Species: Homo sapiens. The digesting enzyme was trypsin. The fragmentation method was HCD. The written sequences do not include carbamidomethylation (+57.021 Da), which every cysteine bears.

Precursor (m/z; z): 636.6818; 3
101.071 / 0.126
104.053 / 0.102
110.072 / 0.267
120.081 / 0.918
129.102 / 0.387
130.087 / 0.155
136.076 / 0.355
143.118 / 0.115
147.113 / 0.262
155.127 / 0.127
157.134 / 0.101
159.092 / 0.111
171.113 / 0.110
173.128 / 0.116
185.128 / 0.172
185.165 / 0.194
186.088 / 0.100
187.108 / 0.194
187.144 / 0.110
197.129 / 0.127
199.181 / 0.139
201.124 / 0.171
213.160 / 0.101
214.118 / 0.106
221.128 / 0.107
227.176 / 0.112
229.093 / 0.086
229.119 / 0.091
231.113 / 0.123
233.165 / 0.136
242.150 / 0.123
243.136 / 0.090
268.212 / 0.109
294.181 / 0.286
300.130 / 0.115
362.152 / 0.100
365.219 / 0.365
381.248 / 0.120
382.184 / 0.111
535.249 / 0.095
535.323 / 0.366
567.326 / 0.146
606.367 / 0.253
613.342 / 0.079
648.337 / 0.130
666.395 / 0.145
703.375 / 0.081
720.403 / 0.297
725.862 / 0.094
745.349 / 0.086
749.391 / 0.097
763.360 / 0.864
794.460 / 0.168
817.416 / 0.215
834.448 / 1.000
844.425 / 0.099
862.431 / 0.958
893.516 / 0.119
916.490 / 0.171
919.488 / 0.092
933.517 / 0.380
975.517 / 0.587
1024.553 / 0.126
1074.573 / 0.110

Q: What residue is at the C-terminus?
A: Lysine, K.

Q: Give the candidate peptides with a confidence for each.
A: {"KEYGGLDVLVNNAGIAFK": "85%", "anything else": "15%"}

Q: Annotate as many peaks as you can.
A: [(120.081, "Imm-F"), (129.102, "y1-H2O"), (130.087, "y1-NH3"), (136.076, "Imm-Y"), (143.118, "internal GL-CO"), (147.113, "y1"), (157.134, "internal IA-CO"), (171.113, "internal GL"), (185.128, "internal IA"), (185.165, "internal VL-CO"), (186.088, "internal NA"), (201.124, "internal LD-CO"), (213.160, "internal VL"), (214.118, "internal VN"), (229.093, "internal NN"), (229.119, "internal LD"), (242.150, "internal AGI"), (294.181, "y2"), (300.130, "internal NNA"), (365.219, "y3"), (382.184, "b7^2"), (535.249, "b5"), (535.323, "y5"), (606.367, "y6"), (648.337, "b6"), (703.375, "y7-NH3"), (720.403, "y7"), (745.349, "b7-H2O"), (763.360, "b7"), (817.416, "y8-NH3"), (834.448, "y8"), (844.425, "b8-H2O"), (862.431, "b8"), (916.490, "y9-NH3"), (933.517, "y9"), (975.517, "b9"), (1074.573, "b10")]

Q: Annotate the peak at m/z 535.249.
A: You are looking at b5 at m/z 535.249, which corresponds to the first 5 residues (KEYGG), charge 1+.